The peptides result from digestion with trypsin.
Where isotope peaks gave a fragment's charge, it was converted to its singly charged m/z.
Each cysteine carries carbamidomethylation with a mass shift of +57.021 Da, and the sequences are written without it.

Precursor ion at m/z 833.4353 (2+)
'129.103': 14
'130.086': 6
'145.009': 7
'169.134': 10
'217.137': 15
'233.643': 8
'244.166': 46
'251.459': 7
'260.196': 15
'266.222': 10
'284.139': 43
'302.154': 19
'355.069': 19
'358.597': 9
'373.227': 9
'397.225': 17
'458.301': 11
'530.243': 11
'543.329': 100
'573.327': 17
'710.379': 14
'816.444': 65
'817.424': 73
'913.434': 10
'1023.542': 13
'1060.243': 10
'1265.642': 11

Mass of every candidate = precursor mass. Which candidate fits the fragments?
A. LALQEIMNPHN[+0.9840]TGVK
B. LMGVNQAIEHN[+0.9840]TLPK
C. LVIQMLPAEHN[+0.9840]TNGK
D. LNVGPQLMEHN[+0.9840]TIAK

Choice B, LMGVNQAIEHN[+0.9840]TLPK.

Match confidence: 98%
Fragment ions:
* 244.166 = y2
* 458.301 = y4
* 573.327 = y5
* 710.379 = y6
* 1023.542 = y9
* 1265.642 = y11
* 302.154 = b3
* 129.103 = y1-H2O
* 130.086 = y1-NH3
* 284.139 = b3-H2O
* 217.137 = a2